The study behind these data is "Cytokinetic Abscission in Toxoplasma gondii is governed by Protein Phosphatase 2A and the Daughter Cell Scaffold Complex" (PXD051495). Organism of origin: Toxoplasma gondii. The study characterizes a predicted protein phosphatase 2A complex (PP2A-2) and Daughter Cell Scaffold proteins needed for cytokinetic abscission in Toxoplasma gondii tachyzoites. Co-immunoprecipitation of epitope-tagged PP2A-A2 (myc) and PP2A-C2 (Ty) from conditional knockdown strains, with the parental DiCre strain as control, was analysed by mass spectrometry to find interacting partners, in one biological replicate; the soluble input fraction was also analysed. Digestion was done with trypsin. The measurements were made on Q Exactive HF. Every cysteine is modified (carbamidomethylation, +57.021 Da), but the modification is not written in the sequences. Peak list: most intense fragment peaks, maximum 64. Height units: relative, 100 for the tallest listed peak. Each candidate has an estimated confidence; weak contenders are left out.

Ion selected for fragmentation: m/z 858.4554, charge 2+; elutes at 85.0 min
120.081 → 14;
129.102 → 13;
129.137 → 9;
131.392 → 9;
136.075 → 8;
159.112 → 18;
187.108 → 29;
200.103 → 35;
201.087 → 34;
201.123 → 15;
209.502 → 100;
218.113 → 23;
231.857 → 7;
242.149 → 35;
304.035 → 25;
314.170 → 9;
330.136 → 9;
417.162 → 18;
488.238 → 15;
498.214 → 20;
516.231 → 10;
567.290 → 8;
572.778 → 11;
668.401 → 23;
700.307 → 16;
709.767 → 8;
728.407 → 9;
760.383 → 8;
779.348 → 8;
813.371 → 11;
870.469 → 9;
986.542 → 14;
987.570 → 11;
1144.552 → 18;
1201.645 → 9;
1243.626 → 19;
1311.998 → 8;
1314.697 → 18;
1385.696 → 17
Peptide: SVDDVMALNKAVAALQA, secure
Precursor error: +2.3 ppm
Intensity explained: 52%
Cleavages seen: 8 of 16
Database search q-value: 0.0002
From protein: L-lactate dehydrogenase (LDH1, A0A125YWC9)
Position in protein: 313-329
Observed mass: 1714.896 Da
Annotation: 159.112 (a2), 187.108 (b2), 200.103 (y2-H2O), 201.087 (y2-NH3), 218.113 (y2), 242.149 (AVA internal), 314.170 (y3-NH3), 417.162 (b4), 488.238 (a5), 498.214 (b5-H2O), 516.231 (b5), 572.778 (b11++), 700.307 (b7-H2O), 813.371 (b8-H2O), 1144.552 (b11), 1243.626 (b12), 1314.697 (b13), 1385.696 (b14)